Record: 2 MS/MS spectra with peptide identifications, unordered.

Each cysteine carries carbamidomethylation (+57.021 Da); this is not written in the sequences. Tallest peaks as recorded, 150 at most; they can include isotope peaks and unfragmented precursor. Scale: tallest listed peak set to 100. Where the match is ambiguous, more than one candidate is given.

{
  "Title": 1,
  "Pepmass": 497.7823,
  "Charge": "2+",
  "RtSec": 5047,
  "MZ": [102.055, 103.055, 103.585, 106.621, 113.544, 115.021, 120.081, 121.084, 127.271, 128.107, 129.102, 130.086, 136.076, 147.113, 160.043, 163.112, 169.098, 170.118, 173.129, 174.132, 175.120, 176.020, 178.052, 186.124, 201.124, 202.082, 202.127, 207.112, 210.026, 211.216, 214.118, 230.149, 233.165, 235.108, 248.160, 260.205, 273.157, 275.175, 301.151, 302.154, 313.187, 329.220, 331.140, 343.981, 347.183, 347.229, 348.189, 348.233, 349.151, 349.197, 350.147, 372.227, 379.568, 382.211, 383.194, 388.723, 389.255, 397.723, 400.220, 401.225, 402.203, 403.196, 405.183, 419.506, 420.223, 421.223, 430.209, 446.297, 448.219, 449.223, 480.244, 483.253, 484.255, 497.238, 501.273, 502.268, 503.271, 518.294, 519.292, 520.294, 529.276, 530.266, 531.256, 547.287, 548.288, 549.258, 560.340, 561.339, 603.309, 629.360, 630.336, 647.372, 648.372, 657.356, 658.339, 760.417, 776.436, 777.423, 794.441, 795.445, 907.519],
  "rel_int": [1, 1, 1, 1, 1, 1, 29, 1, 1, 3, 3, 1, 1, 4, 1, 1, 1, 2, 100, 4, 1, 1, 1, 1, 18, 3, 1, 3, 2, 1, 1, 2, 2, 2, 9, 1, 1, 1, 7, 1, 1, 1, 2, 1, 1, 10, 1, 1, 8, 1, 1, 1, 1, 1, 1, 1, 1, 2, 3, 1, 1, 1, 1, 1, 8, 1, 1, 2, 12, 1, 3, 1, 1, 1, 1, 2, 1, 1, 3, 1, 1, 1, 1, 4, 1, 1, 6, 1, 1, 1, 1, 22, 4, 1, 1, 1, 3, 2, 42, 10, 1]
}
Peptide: SLFSNVVTK (0.99)
Fragment annotation:
ion	m/z
y1	147.113
y2	248.160
y3	347.229
y4	446.297
y5	560.340
y6	647.372
y7	794.441
y7^2+	397.723
y8	907.519
b2	201.124
y1-18	129.102
y1-17	130.086
y2-18	230.149
y3-18	329.220
y6-18	629.360
y7-18	776.436
y7-18^2+	388.723
b5-18	531.256
a2	173.129
int(NV-28)	186.124
int(SN)	202.082
int(FS-28)	207.112
int(NV)	214.118
int(FS)	235.108
int(SNV)	301.151
int(NVV)	313.187
int(FSN-18)	331.140
int(LFS)	348.189
int(FSN)	349.151
int(SNVV)	400.220
int(FSNV)	448.219
immonium F	120.081
immonium F isotope	121.084
a2 isotope	174.132
b2 isotope	202.127
int(SNV) isotope	302.154
y3 isotope	348.233
int(SNVV) isotope	401.225
int(FSNV) isotope	449.223
y5 isotope	561.339
y6 isotope	648.372
y7 isotope	795.445

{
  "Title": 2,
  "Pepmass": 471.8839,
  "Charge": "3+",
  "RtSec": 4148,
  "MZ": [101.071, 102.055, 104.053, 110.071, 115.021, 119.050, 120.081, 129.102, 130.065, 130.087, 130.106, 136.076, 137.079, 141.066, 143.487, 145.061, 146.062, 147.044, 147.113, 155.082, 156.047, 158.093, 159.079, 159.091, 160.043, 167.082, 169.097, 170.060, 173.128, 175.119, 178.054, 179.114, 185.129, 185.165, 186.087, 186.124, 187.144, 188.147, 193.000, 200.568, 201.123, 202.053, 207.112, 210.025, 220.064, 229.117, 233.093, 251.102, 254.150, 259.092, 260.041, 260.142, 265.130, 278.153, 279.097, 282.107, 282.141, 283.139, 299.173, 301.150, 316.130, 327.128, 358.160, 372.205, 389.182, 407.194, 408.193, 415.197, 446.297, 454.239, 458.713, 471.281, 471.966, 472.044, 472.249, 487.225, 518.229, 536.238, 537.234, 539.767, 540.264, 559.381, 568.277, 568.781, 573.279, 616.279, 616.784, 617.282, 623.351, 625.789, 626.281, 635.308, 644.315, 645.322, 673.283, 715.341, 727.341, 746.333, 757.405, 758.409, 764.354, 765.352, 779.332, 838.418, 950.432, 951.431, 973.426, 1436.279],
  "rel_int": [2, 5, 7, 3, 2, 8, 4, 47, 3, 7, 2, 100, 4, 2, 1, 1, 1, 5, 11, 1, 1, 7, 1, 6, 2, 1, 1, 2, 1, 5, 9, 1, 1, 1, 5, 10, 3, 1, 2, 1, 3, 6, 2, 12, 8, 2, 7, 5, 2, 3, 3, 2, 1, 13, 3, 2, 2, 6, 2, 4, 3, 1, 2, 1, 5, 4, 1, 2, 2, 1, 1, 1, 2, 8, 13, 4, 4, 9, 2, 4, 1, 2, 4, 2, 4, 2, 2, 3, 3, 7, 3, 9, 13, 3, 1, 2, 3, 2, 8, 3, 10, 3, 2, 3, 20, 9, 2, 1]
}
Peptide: YDGKWEVEEMK (0.99)
Fragment annotation:
ion	m/z
y1	147.113
y2	278.153
y3	407.194
y4	536.238
y5	635.308
y6	764.354
y7	950.432
y8^2+	539.767
y9^2+	568.277
y10^2+	625.789
b2	279.097
b6	779.332
y1-18	129.102
y1-17	130.087
y2-18	260.142
y3-18	389.182
y4-18	518.229
y6-18	746.333
y10-17^2+	617.282
a2	251.102
int(GK)	186.124
int(EV-28)	201.123
int(EV)	229.117
int(EE)	259.092
int(DGK)	301.150
int(WE)	316.130
int(EVE)	358.160
int(GKW)	372.205
int(WEV)	415.197
immonium E	102.055
immonium M	104.053
immonium Y	136.076
immonium W	159.091
y1-18 isotope	130.106
immonium Y isotope	137.079
y8^2+ isotope	540.264
y9^2+ isotope	568.781
y6 isotope	765.352
y7 isotope	951.431

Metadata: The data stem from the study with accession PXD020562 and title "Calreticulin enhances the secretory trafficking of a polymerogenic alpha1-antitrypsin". The sample was sourced from Homo sapiens. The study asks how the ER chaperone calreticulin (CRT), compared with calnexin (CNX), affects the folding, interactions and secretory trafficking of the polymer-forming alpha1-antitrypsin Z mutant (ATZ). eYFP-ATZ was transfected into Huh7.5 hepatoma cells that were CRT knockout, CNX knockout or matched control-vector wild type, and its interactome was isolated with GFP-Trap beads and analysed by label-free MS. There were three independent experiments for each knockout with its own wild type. Digest: trypsin. MS2 fragmentation method: HCD.